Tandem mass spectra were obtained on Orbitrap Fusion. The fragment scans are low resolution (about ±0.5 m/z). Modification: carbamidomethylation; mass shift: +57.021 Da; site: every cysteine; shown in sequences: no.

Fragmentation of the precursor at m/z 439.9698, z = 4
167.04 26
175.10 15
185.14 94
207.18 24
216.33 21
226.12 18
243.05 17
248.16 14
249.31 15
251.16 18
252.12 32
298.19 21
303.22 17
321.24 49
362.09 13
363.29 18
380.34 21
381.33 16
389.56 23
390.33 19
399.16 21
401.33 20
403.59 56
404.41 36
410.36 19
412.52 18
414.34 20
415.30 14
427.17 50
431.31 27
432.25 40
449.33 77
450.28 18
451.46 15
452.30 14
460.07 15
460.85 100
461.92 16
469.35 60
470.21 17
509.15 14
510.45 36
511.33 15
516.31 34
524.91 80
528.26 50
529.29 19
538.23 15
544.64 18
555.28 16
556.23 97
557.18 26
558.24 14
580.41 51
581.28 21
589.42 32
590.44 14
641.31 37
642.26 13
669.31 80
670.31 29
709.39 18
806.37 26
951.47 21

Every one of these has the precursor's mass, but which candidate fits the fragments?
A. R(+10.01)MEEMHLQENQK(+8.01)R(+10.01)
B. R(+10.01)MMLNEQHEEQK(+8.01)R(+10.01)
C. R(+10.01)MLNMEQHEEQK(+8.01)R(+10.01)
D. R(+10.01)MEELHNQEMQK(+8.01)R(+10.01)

R(+10.01)MEELHNQEMQK(+8.01)R(+10.01), labeled D. Looking at matched b and y ions, we get 12 for A, 6 for B, 6 for C and 18 for D.

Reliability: firm
Identified fragments: 185.14 [y1] | 298.19 [b2] | 303.22 [y2-H2O] | 321.24 [y2] | 399.16 [a3] | 403.59 [b6++] | 427.17 [b3] | 431.31 [y3-H2O] | 449.33 [y3] | 450.28 [y3 iso1] | 460.85 [b7++] | 524.91 [b8++] | 538.23 [b4-H2O] | 556.23 [b4] | 557.18 [b4 iso1] | 580.41 [y4] | 581.28 [y4 iso1] | 589.42 [b9++] | 669.31 [b5] | 670.31 [b5 iso1] | 709.39 [y5] | 806.37 [b6] | 951.47 [y7]